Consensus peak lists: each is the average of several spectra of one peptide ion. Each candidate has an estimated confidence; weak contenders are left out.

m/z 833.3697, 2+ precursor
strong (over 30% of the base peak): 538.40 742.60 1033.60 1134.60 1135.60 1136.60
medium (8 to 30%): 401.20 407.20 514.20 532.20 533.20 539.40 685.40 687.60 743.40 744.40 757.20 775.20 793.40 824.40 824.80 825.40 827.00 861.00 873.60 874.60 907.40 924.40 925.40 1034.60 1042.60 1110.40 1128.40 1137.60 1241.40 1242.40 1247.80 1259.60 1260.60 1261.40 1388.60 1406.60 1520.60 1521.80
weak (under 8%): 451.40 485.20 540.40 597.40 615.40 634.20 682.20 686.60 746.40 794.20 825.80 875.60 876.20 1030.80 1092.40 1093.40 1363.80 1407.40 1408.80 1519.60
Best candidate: SSEDITC[+57.0215]MGFMFLK (prob. 0.99)
Formula: C72H112N16O23S3 | Intensity explained: 70% | Backbone bonds with an ion: 12 of 13
Peak identities:
y9+	1134.60
y9+ iso1	1135.60
y8+	1033.60
y6+	742.60
y4+	538.40
y7+	873.60
y3+	407.20
y8+ iso1	1034.60
parent-H2O++	824.40
y6+ iso1	743.40
y5+	685.40
b11+	1259.60
b8+	924.40
b4-H2O+	401.20
b5+	532.20
b5-H2O+	514.20
b12+	1406.60
b11+ iso1	1260.60
b11-H2O+	1241.40
y7+ iso1	874.60
b10+	1128.40
y4+ iso1	539.40
y10+	1247.80
b8+ iso1	925.40
b12-H2O+	1388.60
b11-H2O+ iso1	1242.40
b10-H2O+	1110.40
b7+	793.40
b13+	1519.60
y5+ iso1	686.60
b12+ iso1	1407.40
y12++	746.40
b6-H2O+	615.40
y11++	682.20

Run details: In terms of species, the sample is from Danio rerio. Peptide fragmentation: CID. Fragments were measured at unit resolution, so match them within 0.5 m/z.